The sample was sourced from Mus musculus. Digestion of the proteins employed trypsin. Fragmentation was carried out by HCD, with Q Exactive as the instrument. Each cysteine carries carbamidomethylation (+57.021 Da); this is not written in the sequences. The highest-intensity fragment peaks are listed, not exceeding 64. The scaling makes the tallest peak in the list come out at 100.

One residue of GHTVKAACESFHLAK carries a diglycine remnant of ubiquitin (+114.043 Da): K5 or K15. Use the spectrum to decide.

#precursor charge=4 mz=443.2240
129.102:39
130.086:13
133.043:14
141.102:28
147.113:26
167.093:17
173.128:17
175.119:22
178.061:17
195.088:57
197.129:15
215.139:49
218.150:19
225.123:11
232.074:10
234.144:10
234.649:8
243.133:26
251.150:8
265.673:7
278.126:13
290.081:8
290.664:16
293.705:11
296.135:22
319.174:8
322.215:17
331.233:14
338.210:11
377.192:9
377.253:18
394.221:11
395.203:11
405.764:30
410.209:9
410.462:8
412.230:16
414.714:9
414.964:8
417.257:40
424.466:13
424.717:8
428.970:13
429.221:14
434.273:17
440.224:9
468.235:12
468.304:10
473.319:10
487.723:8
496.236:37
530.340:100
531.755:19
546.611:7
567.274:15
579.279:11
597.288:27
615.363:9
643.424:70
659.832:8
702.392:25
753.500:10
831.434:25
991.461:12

Judged by y1 at 147.113, y8^2 at 496.236 and y7 at 831.434, the fit is to K5 and not to K15. The site is K5, that is, GHTVK[GG]AACESFHLAK.

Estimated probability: 99%
Marked peaks:
* 147.113 = y1
* 218.150 = y2
* 331.233 = y3
* 234.649 = y4^2
* 615.363 = y5
* 702.392 = y6
* 831.434 = y7
* 991.461 = y8
* 496.236 = y8^2
* 531.755 = y9^2
* 567.274 = y10^2
* 428.970 = y14^4
* 195.088 = b2
* 296.135 = b3
* 395.203 = b4
* 319.174 = b5^2
* 129.102 = y1-H2O
* 130.086 = y1-NH3
* 487.723 = y8-NH3^2
* 278.126 = b3-H2O
* 377.192 = b4-H2O
* 167.093 = a2
* 133.043 = imm. C(cam)
* 429.221 = y14^4+i